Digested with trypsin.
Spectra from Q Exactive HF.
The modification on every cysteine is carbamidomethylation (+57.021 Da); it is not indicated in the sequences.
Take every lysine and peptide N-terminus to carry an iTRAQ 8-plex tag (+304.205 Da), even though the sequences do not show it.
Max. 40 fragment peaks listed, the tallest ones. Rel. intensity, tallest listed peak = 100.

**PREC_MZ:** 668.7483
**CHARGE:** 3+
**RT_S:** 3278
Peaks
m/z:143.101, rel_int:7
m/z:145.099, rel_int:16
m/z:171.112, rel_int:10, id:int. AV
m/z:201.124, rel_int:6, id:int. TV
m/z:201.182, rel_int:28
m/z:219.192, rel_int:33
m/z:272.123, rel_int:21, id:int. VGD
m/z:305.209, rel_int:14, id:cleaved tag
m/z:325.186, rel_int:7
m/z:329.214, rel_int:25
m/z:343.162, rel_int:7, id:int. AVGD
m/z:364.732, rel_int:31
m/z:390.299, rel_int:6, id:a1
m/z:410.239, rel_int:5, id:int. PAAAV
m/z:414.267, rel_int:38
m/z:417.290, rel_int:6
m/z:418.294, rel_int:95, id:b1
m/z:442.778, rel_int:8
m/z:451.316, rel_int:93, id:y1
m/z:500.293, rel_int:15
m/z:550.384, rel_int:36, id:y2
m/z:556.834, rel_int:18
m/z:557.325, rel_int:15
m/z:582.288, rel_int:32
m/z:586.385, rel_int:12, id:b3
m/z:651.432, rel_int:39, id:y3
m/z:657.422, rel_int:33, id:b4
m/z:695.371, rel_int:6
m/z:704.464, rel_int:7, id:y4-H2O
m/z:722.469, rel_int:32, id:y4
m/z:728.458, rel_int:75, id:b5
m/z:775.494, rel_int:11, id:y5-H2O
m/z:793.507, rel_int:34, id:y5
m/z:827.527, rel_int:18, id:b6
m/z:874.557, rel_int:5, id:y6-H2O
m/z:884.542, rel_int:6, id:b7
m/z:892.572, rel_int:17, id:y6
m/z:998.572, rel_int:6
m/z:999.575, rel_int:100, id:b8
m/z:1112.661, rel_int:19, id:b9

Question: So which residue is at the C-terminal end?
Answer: Lysine, K.

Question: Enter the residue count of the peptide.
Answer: 15 amino acid residues.

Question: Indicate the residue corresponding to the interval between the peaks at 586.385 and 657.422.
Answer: Measured gap 71.037 versus residue mass 71.037: a match to alanine (A).

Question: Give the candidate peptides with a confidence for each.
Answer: LPAAAVGDIVAATVK
Certainty: 0.99

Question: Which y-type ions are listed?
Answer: y1, y2, y3, y4, y5 and y6.

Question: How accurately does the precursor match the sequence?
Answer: By calculation the m/z is 668.7486, which means an error of -0.5 ppm.

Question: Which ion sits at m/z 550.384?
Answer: m/z 550.384 is labelled y2, which refers to the last 2 residues (VK), charge 1+.